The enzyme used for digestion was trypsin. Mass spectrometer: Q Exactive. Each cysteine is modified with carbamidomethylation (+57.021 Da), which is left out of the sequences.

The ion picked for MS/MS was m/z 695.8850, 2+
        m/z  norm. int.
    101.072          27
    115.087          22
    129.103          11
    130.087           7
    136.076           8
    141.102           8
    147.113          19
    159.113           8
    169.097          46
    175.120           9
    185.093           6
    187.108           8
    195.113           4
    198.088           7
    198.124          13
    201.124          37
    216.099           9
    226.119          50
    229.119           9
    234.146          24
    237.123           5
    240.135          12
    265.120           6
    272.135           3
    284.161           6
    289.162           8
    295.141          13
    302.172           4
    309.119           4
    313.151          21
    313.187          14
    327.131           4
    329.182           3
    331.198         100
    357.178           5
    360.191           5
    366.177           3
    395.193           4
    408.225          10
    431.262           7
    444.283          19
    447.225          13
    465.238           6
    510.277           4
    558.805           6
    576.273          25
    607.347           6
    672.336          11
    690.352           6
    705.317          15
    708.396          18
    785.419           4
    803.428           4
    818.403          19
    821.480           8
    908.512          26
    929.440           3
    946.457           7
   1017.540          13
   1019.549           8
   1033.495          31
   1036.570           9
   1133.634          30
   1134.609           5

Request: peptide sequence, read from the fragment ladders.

With a charge of 2+, the precursor at m/z 695.8850 amounts to 1389.755 Da as a neutral molecule.

Take water plus a proton (19.018) as the start and read the y series from the C-terminus:
y1 147.113: +128.095 = K
y2 234.146: +87.033 = S
y3 331.198: +97.052 = P
y4 444.283: +113.085 = L/I
y5 607.347: +163.064 = Y
y6 708.396: +101.049 = T
y7 821.480: +113.084 = L/I
y8 908.512: +87.032 = S
y9 1036.570: +128.058 = Q
y10 1133.634: +97.064 = P
From the last y ion to the intact peptide (MH+): 257.13 = a gap that could be A + W, or E + K

These steps get as far as <gap 257.13>PQSLTYLPSK, leaving the gaps open. L stands for leucine or isoleucine, which have the same mass.

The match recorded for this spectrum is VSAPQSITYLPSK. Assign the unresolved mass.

257.13: VSA, 257.138 by calculation
Peptide mass: 1389.750 Da (calculated).

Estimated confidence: very high
Peak assignments: 147.113 is y(1); 234.146 is y(2); 331.198 is y(3); 444.283 is y(4); 607.347 is y(5); 708.396 is y(6); 821.480 is y(7); 908.512 is y(8); 1036.570 is y(9); 1133.634 is y(10); 187.108 is b(2); 129.103 is y(1)-H2O; 130.087 is y(1)-NH3; 313.187 is y(3)-H2O; 1019.549 is y(9)-NH3; 510.277 is y(9)-NH3++; 558.805 is y(10)-NH3++; 169.097 is b(2)-H2O; 240.135 is b(3)-H2O; 159.113 is a(2); 185.093 is internal-PS; 198.088 is internal-QS-H2O; 198.124 is internal-PQ-CO; 201.124 is internal-SI; 216.099 is internal-QS; 226.119 is internal-PQ; 237.123 is internal-TY-CO; 265.120 is internal-TY; 284.161 is internal-SIT-H2O; 295.141 is internal-PQS-H2O; 302.172 is internal-SIT; 313.151 is internal-PQS; 329.182 is internal-QSI; 465.238 is internal-SITY; 690.352 is internal-PQSITY; 101.072 is imm(Q); 136.076 is imm(Y)
Likely also present: DLQSQLEGTENR, charge 2, m/z 695.34; its peaks: 175.120 is y(1); 229.119 is b(2); 289.162 is y(2); 357.178 is b(3); 576.273 is y(5); 705.317 is y(6); 818.403 is y(7); 946.457 is y(8); 1033.495 is y(9)